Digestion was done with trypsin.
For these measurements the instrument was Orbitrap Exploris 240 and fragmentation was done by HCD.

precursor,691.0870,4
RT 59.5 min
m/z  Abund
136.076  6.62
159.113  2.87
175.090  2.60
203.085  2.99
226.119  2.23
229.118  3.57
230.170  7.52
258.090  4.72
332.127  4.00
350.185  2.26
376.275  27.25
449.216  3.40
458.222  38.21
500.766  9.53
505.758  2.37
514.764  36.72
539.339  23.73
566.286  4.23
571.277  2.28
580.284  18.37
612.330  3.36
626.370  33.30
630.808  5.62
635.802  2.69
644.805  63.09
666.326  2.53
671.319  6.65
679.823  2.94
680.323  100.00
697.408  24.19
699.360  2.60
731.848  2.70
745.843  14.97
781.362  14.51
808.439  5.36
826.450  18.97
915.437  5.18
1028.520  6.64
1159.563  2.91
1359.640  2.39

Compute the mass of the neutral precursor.
Taking the proton mass 1.00728 off the m/z and then multiplying by 4 gives 2760.319 Da.

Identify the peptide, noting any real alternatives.
[TMT6plex]-ASSHSTDLMEAMAMGSVEASYK[TMT6plex] [secure, 99%]

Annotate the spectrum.
mz,ion
136.08,imm. Y
175.09,int AM-CO
203.09,int AM
229.12,int DL
230.17,tag ion
332.13,int MEA
350.19,b_5 2+
376.28,y_1
449.22,b_7-H2O 2+
458.22,b_7 2+
505.76,b_8-H2O 2+
514.76,b_8 2+
539.34,y_2
571.28,b_9-H2O 2+
580.28,b_9 2+
612.33,b_4
626.37,y_3
635.80,b_10-H2O 2+
644.81,b_10 2+
671.32,b_11-H2O 2+
680.32,b_11 2+
697.41,y_4
699.36,b_5
745.84,b_12 2+
781.36,b_13 2+
808.44,y_5-H2O
826.45,y_5
915.44,b_7
1028.52,b_8
1159.56,b_9
1359.64,b_11